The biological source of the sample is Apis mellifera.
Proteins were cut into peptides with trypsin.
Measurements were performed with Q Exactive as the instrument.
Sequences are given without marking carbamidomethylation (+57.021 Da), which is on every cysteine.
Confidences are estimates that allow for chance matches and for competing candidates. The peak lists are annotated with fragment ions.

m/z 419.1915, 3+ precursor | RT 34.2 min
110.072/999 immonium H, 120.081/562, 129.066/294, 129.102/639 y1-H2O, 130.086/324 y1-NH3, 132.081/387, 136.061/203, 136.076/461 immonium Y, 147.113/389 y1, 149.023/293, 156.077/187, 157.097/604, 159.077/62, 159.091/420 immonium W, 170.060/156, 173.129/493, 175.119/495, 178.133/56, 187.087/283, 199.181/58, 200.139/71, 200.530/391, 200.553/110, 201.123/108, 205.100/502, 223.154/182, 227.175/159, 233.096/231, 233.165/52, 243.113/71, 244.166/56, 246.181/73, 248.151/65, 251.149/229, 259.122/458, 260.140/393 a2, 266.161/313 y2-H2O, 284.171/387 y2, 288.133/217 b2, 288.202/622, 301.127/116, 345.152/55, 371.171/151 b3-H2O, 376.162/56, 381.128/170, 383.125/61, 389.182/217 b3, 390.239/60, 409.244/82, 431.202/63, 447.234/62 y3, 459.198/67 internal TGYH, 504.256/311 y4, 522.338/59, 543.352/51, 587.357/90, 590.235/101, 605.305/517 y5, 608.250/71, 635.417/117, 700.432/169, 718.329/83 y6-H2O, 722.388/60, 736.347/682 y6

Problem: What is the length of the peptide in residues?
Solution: Residues: 10.

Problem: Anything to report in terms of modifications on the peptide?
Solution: None.

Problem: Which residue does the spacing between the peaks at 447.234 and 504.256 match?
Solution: A difference of 57.022 is observed; it matches glycine (G), residue mass 57.021.

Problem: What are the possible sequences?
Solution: TWTMMTGYHK
Match probability: 0.99
Not ruled out: none in contention

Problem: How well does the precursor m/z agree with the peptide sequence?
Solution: Calculation gives m/z 419.1915, hence an error of +0.1 ppm.

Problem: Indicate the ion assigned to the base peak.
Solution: The peak at m/z 110.072 is immonium H: the immonium ion of histidine.